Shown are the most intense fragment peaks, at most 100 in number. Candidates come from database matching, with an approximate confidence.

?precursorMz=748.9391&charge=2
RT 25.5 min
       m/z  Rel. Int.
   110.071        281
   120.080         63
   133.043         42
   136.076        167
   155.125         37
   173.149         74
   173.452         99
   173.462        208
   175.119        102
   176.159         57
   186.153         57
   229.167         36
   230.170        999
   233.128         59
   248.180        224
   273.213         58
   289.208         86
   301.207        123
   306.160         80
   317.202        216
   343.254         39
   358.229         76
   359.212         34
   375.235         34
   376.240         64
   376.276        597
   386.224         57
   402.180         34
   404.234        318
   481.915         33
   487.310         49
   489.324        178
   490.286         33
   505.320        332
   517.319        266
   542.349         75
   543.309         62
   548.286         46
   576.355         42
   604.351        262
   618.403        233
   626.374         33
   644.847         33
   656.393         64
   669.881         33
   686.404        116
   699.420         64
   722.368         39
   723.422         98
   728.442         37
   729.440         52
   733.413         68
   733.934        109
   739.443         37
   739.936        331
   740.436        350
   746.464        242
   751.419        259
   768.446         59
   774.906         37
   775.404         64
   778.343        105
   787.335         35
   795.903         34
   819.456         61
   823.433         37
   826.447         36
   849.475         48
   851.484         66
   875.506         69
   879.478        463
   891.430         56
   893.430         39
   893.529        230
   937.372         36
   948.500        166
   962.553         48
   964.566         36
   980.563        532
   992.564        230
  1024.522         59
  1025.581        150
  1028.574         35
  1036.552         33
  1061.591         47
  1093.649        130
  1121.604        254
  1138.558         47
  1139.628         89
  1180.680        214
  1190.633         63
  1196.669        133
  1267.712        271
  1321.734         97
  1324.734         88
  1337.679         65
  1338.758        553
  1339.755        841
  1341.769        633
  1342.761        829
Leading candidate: [+229.1629]-SSISFQIEK[+229.1629], firm
Error: -1.0 ppm
Cleavages seen: 8 of 8
From protein: Semenogelin-2 (SEMG2, Q02383)
Organism: Homo sapiens
Order taken from the database: none
Explained peaks:
y1 +K[+229.1629] 376.276
y2 +E 505.320
y3 +I 618.403
y4 +Q 746.464
y5 +F 893.529
y6 +S 980.563
y7 +I 1093.649
y8 +S 1180.680
b1 +[+229.1629]-S 317.202
b2 +S 404.234
b3 +I 517.319
b4 +S 604.351
b5 +F 751.419
b6 +Q 879.478
b7 +I 992.564
b8 +E 1121.604
y2-H2O 487.310
y4-NH3 729.440
y6-H2O 962.553
b2-H2O 386.224
b5-H2O 733.413
a1 289.208
a2 376.240
a3 489.324
a4 576.355
a5 723.422
a6 851.484
a7 964.566
prec-H2O 2+ 739.936
imm(F) 120.080
tag ion 230.170
prec-H2O 2+ 13C 740.436

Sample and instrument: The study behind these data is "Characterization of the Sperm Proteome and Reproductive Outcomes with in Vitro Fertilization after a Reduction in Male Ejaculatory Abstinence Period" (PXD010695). In terms of species, the sample is from Homo sapiens. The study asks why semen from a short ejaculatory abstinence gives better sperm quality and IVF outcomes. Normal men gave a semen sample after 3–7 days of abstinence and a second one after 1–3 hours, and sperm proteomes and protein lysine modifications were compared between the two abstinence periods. Experimental condition: material: sperm from semen; clinical group: normal. For digestion, trypsin was used. Which instrument and fragmentation? Orbitrap Fusion and HCD.